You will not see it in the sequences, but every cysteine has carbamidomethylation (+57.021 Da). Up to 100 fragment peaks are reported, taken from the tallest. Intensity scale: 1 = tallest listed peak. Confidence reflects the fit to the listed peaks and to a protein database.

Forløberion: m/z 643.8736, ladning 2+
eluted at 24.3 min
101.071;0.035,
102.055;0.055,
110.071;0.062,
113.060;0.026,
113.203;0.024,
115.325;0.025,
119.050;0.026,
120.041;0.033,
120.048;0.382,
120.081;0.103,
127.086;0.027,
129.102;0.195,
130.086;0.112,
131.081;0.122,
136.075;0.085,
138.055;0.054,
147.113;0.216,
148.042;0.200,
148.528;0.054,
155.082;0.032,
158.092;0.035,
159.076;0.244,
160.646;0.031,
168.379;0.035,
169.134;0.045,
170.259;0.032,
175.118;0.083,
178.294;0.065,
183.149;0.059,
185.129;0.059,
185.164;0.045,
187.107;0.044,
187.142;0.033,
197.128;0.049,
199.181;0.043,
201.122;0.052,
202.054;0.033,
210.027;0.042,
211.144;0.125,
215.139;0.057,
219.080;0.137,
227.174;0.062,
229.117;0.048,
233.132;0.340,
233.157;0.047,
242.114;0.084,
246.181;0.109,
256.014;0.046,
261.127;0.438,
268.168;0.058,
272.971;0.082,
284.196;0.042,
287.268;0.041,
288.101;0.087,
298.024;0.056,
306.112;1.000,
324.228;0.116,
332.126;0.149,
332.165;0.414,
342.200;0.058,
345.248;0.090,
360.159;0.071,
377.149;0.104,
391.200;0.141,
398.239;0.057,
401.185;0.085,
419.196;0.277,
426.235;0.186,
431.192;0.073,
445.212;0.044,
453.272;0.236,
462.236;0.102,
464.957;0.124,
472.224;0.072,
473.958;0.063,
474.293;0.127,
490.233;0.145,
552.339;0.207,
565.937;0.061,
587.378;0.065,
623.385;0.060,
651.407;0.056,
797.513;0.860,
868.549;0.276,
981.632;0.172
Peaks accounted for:
ion	m/z
y1	147.113
y2	246.181
y3	345.248
y4	474.293
y5	587.378
y7	797.513
y8	868.549
y9	981.632
b2	159.076
b3	306.112
b4	419.196
b5	490.233
y1-H2O	129.102
y1-NH3	130.086
b3-CH4SO	242.114
b3-H2O	288.101
b4-H2O	401.185
b5-CH4SO	426.235
b5-H2O	472.224
a2	131.081
a4	391.200
a5	462.236
int(PLL)	324.228
int(AM[Oxidation]L)	332.165
int(LEV)	342.200
int(PLLE)	453.272
int(PLLEV)	552.339
int(PLLEVV)	651.407
immonium E	102.055
Possible peptides:
- SAM[Oxidation]LAPLLEVVK [0.99]
Modified residues: oxidation on M3
Molecular formula: C58H103N13O17S
Precursor error: +0.8 ppm
Bond coverage: 9 of 11

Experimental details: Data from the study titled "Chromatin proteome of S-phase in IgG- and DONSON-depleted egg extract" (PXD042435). Material from Xenopus laevis was analysed. The sample: material: egg extract replicating chromatin; fraction: band 05. Proteins were digested with trypsin. Instrument of acquisition: Orbitrap Fusion Lumos.